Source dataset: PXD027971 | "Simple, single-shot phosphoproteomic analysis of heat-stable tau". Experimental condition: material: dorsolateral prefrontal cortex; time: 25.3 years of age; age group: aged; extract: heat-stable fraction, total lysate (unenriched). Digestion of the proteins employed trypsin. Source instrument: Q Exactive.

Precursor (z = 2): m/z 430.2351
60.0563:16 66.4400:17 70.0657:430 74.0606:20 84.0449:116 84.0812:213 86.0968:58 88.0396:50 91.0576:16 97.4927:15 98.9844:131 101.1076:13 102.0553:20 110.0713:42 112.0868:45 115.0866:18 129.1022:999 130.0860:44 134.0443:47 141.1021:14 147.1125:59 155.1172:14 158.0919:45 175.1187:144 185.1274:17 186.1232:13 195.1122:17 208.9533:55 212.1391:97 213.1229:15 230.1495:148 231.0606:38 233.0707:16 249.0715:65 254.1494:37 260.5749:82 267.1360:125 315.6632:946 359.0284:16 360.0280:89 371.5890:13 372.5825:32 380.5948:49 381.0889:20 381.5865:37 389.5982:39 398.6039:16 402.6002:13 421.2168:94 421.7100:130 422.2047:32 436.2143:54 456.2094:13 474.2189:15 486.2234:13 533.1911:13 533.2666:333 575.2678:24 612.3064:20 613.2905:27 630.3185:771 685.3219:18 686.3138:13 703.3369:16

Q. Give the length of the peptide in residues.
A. Residues: 8.

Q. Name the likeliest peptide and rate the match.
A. TKPPSSSR (0.95)

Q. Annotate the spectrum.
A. 70.0657 immonium P, 74.0606 a1, 84.0812 immonium K-NH3, 101.1076 immonium K, 112.0868 immonium R-NH3, 158.0919 y1-NH3, 175.1187 y1, 195.1122 internal PP, 212.1391 b2-H2O, 213.1229 b2-NH3, 230.1495 b2, 267.1360 y5++, 315.6632 y6++, 436.2143 y4, 456.2094 internal PPSSS, 533.2666 y5, 612.3064 y6-H2O, 613.2905 y6-NH3, 630.3185 y6

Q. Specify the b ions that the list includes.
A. b2.

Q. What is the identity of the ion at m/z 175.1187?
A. m/z 175.1187: y1, the last residue (R), charge 1+.

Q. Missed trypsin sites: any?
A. Zero missed sites.